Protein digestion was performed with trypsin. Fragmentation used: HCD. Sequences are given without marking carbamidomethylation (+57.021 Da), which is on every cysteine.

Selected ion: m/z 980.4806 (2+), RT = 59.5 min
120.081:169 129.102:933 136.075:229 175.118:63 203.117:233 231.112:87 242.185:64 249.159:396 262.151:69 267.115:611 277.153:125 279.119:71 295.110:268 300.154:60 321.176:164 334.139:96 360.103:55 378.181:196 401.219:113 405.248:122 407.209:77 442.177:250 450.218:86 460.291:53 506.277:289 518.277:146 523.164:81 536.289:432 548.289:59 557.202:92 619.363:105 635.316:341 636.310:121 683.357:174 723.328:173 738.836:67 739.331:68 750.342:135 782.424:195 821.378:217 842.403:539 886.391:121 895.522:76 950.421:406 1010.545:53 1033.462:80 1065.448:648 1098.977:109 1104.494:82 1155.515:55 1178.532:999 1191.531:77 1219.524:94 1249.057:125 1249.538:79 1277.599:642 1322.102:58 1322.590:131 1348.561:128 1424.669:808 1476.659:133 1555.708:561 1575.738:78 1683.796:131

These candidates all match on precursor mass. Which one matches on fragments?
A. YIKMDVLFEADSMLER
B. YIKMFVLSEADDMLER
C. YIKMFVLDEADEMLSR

YIKMFVLDEADEMLSR, option C. Matched b and y ions stand at 14 for A, 15 for B and 19 for C.

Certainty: 0.99
Annotation:
1178.532 y10
1424.669 y12
1065.448 y9
1277.599 y11
1555.708 y13
842.403 y14^2+
536.289 b4
950.421 y8
249.159 a2
635.316 y5
506.277 y4
136.075 immonium Y
821.378 y7
378.181 int(MFV)
782.424 b6
683.357 b5
120.081 immonium F
518.277 b4-18
750.342 y6
1683.796 y14
277.153 b2
405.248 b3
407.209 int(KMF)
262.151 y2
242.185 int(IK)
175.118 y1